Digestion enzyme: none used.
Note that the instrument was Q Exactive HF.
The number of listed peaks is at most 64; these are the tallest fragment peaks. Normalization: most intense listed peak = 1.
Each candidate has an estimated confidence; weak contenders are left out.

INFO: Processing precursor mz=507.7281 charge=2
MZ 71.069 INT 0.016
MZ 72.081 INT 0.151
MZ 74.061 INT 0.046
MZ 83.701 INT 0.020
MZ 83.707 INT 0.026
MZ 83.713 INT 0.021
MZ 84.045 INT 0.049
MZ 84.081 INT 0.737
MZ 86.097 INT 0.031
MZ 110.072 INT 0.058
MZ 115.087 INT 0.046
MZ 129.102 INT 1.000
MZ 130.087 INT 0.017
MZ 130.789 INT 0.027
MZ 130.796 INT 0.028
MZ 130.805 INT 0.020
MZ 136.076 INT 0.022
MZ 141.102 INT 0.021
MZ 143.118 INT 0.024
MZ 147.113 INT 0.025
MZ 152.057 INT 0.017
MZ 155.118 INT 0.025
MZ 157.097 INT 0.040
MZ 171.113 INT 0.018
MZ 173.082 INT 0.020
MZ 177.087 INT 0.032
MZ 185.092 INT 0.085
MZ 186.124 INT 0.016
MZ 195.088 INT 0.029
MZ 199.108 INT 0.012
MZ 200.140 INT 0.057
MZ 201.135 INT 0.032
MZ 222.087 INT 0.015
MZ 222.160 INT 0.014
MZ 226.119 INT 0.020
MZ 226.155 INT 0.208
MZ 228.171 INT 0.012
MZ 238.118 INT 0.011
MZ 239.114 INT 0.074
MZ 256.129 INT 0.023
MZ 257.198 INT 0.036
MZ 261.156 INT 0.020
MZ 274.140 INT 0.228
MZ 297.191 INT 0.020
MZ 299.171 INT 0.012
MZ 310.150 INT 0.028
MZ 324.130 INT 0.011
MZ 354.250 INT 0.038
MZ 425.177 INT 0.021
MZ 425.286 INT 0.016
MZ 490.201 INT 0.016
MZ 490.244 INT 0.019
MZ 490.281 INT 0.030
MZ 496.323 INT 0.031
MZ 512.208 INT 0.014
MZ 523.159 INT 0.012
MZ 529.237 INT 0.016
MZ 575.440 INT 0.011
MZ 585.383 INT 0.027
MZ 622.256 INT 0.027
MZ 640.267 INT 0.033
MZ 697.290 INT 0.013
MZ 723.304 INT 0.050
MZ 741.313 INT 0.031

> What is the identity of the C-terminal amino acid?
It is alanine (A).

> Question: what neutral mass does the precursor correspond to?
1013.442 Da, i.e. (m/z − 1.00728) × 2.

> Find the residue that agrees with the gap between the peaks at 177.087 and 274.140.
Gap: 97.053 | Match: proline (P) | Residue mass: 97.053

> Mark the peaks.
- y2 +SA, 177.087
- y3 +P, 274.140
- b2 +TH, 239.114
- b3 +A, 310.150
- b4 +D, 425.177
- b5 +S, 512.208
- b6 +Q, 640.267
- b7 +T, 741.313
- y3-H2O, 256.129
- b6-H2O, 622.256
- b7-H2O, 723.304
- a1, 74.061
- immonium Q-NH3, 84.045
- immonium H, 110.072

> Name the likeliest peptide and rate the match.
  THADSQTPSA: 99%

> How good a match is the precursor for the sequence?
The expected m/z is 507.7280, making the error +0.2 ppm.